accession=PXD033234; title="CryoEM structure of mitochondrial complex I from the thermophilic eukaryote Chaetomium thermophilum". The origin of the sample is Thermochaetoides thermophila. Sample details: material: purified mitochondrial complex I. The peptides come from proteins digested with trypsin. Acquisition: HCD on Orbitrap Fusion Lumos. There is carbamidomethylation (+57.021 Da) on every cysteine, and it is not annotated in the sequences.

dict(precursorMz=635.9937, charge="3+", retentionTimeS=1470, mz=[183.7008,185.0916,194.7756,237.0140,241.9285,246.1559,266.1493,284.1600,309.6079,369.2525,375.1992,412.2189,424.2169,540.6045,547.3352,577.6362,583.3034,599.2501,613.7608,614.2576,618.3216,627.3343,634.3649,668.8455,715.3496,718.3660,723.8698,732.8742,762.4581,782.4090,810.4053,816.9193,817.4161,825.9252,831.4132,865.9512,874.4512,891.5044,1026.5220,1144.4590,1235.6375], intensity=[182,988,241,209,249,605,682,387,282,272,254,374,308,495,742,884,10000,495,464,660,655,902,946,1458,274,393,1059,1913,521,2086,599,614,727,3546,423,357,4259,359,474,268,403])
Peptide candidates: {"SAPSVQTSQEEKSPFRK": 0.99}
Modifications: none | Chemical formula: C81H132N24O29 | Calculated monoisotopic mass: 1904.9592 Da | Precursor mass error: +0.0 ppm | Intensity explained: 78% | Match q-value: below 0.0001 | From protein: Serine-threonine rich protein (CTHT_0037230, G0S7W5) | Species: Chaetomium thermophilum | Residues the ladder does not order: S1-A2, S8-E10, P14-K17
Annotation:
internal PS	185.0916
internal PSV-18	266.1493
internal PSV	284.1600
internal PSVQ	412.2189
b5-18	424.2169
y4	547.3352
y15^3	583.3034
y10^2	618.3216
y5	634.3649
y11^2	668.8455
y12-18^2	723.8698
y12^2	732.8742
y6	762.4581
y13^2	782.4090
y14-18^2	816.9193
y14-17^2	817.4161
y14^2	825.9252
y15^2	874.4512
y7	891.5044
y10	1235.6375